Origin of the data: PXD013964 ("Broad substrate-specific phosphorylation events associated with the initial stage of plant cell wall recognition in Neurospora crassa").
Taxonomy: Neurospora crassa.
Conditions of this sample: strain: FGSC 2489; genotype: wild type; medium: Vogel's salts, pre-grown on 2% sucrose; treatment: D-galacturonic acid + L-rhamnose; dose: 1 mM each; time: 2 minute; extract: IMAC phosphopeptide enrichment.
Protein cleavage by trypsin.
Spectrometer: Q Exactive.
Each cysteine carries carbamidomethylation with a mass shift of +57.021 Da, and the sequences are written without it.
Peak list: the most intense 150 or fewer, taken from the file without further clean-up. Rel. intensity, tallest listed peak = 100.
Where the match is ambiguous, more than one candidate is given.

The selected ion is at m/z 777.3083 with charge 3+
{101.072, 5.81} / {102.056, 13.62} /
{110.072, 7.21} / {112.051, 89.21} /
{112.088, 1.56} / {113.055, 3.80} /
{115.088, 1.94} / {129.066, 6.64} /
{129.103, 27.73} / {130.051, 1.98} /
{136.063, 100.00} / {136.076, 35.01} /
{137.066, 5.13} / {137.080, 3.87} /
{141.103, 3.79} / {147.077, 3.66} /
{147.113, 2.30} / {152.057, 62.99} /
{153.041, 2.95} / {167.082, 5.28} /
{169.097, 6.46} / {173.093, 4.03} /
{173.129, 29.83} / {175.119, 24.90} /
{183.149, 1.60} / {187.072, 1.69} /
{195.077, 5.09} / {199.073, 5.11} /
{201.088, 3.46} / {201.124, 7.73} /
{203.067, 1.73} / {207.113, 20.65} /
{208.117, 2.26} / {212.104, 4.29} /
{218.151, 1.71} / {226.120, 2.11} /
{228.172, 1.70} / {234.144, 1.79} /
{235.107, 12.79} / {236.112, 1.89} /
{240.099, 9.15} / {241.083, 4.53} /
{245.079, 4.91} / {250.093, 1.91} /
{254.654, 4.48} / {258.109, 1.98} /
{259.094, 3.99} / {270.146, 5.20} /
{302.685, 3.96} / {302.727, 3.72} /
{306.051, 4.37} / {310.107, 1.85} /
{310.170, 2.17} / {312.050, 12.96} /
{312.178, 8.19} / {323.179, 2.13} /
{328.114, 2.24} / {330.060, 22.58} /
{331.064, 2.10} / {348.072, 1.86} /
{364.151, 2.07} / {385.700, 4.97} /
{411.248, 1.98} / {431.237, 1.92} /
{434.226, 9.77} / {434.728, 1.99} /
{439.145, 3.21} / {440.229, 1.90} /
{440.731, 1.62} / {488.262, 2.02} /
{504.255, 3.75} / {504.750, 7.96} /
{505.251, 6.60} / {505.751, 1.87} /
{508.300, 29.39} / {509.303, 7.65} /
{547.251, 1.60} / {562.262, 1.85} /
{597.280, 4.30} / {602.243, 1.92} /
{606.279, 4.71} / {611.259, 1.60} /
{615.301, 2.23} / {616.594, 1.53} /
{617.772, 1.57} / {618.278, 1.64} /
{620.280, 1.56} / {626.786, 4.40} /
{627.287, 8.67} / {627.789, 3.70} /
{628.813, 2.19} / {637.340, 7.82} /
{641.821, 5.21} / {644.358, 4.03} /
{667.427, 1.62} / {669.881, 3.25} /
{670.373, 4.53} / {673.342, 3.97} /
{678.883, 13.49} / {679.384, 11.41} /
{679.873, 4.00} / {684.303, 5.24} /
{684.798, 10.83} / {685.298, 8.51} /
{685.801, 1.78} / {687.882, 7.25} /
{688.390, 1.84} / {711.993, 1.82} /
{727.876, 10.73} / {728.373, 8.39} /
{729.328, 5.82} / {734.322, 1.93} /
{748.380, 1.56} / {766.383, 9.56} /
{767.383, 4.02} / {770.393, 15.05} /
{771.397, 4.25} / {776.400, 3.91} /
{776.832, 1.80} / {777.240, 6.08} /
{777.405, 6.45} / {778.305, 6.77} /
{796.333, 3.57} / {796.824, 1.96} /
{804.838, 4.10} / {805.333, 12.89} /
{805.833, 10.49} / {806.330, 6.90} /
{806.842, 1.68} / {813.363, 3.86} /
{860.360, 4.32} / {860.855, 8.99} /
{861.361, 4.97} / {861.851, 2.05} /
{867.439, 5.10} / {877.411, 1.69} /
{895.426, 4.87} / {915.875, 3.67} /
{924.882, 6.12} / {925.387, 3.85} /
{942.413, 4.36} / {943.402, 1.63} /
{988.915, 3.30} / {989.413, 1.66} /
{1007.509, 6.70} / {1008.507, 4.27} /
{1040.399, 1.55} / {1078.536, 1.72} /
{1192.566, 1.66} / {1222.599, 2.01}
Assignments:
175.119 y1 +R
312.178 y2 +H
411.248 y3 +V
508.300 y4 +P
254.654 y4(2+)
637.340 y5 +E
766.383 y6 +E
895.426 y7 +E
228.172 b2 +KV
615.301 b5 +EEE
310.170 y5-18(2+)
748.380 y6-18
877.411 y7-18
547.251 y9-98(2+)
1192.566 y10-98
597.280 b5-18
813.363 b7-98
942.413 b8-98
102.056 E immonium
110.072 H immonium
112.088 R-17 immonium
509.303 y4 iso1
767.383 y6 iso1
First choice: KVEEES[Phospho]EEVS[Phospho]EEEEPVHR, very likely, 90%
Modifications: phosphorylation on S6 and phosphorylation on S10
Chemical formula: C89H142N24O45P2
Monoisotopic mass: 2328.9036 Da
Precursor error: -0.2 ppm
Explained intensity: 14%
Organism: Neurospora crassa
Observed mass: 2328.903 Da
Residues the ladder does not order: K1-V2, S6-E11